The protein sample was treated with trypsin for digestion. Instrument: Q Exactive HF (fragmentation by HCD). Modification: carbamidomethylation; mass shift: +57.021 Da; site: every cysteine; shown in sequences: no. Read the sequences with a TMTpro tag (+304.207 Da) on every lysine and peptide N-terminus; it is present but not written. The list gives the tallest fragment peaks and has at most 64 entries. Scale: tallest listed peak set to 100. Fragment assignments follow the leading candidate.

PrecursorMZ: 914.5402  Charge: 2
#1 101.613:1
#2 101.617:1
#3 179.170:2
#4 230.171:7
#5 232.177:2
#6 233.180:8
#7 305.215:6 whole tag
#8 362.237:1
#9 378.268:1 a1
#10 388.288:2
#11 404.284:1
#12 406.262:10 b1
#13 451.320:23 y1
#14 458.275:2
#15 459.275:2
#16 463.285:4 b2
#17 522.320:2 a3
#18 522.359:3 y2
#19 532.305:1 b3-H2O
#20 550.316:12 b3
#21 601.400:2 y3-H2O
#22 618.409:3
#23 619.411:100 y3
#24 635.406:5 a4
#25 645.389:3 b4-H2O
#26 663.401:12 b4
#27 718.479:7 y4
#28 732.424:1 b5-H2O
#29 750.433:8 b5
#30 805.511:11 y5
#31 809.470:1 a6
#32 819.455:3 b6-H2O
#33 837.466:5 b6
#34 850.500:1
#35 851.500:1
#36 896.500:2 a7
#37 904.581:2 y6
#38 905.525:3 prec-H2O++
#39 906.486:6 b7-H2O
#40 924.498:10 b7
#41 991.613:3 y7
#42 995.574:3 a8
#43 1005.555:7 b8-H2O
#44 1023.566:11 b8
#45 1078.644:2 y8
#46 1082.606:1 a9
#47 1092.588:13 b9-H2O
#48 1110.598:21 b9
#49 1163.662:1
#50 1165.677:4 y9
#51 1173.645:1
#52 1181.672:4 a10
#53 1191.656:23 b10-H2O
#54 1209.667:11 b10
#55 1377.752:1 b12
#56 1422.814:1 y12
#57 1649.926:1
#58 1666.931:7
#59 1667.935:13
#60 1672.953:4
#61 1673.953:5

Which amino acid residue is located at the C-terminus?
Lysine, i.e. K.

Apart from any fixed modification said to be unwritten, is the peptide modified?
Modifications to report: none.

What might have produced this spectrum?
TGSISSSVSVPAK (99%)